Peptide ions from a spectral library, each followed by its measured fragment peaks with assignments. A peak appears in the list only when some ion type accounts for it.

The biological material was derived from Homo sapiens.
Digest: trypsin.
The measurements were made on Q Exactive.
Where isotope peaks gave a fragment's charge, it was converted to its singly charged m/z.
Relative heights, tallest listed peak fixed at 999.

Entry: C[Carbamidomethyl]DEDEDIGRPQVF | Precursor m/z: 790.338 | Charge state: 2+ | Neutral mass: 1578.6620
No.	Mass	Abund	Ion
1	120.0820	479	imm(F)
2	133.0441	477	a1
3	217.0838	139	int DE-CO
4	226.1205	472	int PQ
5	228.1358	91	int QV
6	245.0794	205	int DE
7	248.0719	109	a2
8	276.0670	706	b2
9	325.1893	125	int PQV
10	360.1046	101	int DED
11	405.1100	311	b3
12	490.2716	130	y4
13	520.1412	131	b4
14	537.1977	137	b9-NH3++
15	703.3953	999	y6
16	816.4794	802	y7
17	931.5071	592	y8
18	1042.5399	104	y9-H2O
19	1060.5503	412	y9
20	1175.5795	299	y10
21	1304.6246	314	y11
Posterior probability: 0.99

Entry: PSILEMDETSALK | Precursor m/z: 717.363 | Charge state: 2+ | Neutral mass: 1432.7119
No.	Mass	Abund	Ion
1	129.1033	914	y1-H2O
2	130.0874	209	y1-NH3
3	147.1139	418	y1
4	157.0984	391	a2
5	167.0829	573	b2-H2O
6	185.0936	999	b2
7	260.1985	157	y2
8	280.1680	450	b3-H2O
9	298.1779	470	b3
10	331.2368	84	y3
11	376.1205	70	int EMD
12	418.2697	141	y4
13	519.3209	175	y5
14	648.3633	152	y6
15	763.3906	184	y7
16	894.4299	374	y8
17	1005.4707	104	y9-H2O
18	1023.4737	448	y9
19	1136.5632	458	y10
20	1249.6471	126	y11
21	1336.6855	162	y12
Posterior probability: 0.99

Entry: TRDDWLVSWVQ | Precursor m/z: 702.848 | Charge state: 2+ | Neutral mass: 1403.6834
No.	Mass	Abund	Ion
1	129.0669	113	y1-H2O
2	130.0512	340	y1-NH3
3	147.0775	705	y1
4	159.0928	999	imm(W)
5	228.1346	156	y2-H2O
6	229.1203	93	y2-NH3
7	246.1470	170	y2
8	258.1615	82	b2
9	373.1875	81	b3
10	488.2148	291	b4
11	674.2974	192	b5
12	759.3840	134	a6
13	787.3799	388	b6
14	858.4554	278	a7
15	886.4534	256	b7
16	945.4861	80	a8
17	955.4695	392	b8-H2O
18	973.4816	388	b8
19	1131.5670	458	a9
20	1159.5597	247	b9
Posterior probability: 0.99

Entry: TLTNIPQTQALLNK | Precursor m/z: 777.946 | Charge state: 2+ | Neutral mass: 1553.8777
No.	Mass	Abund	Ion
1	129.1035	313	y1-H2O
2	130.0874	145	y1-NH3
3	147.1139	226	y1
4	157.1348	113	int AL-CO
5	185.1300	90	int AL
6	187.1455	562	a2
7	197.1301	82	b2-H2O
8	198.0889	93	int TN-H2O
9	200.1411	90	int NI-CO
10	215.1407	476	b2
11	216.0998	448	int TN
12	226.1203	179	int PQ
13	228.1364	65	int NI
14	261.1580	160	y2
15	298.1777	139	b3-H2O
16	301.1529	52	int TQA
17	311.1741	51	int LTN-H2O
18	316.1880	69	b3
19	327.1689	112	int PQT
20	329.1844	119	int LTN
21	374.2418	97	y3
22	412.2219	240	b4-H2O
23	414.2405	66	int TQAL
24	430.2321	184	b4
25	455.2271	124	int PQTQ
26	487.3293	86	y4
27	526.2657	204	int PQTQA
28	543.3208	109	b5
29	558.3701	82	y5
30	611.3555	86	y11-H2O++
31	639.3502	234	int PQTQAL
32	787.4761	122	y7
33	995.5671	77	y9-NH3
34	1012.5868	999	y9
Posterior probability: 0.99

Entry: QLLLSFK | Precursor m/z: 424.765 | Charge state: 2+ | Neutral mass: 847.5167
No.	Mass	Abund	Ion
1	120.0819	999	imm(F)
2	129.1034	346	y1-H2O
3	130.0874	290	y1-NH3
4	147.1139	424	y1
5	173.1305	19	int LS-CO
6	199.1820	93	int LL-CO
7	201.1250	36	int LS
8	207.1144	158	int SF-CO
9	214.1565	90	a2
10	224.1411	203	b2-H2O
11	225.1253	30	b2-NH3
12	227.1770	87	int LL
13	235.1080	60	int SF
14	242.1522	25	b2
15	276.1732	23	y2-H2O
16	294.1837	205	y2
17	296.1991	36	int LLS-H2O
18	314.2109	36	int LLS
19	330.1851	22	int LSF-H2O
20	337.2261	151	b3-H2O
21	348.1945	27	int LSF
22	381.2165	299	y3
23	450.3098	40	b4-H2O
24	476.2933	24	y4-H2O
25	494.3008	155	y4
26	537.3466	25	b5-H2O
27	607.3875	104	y5
Posterior probability: 0.95
Runners-up: QILLSFK 0.05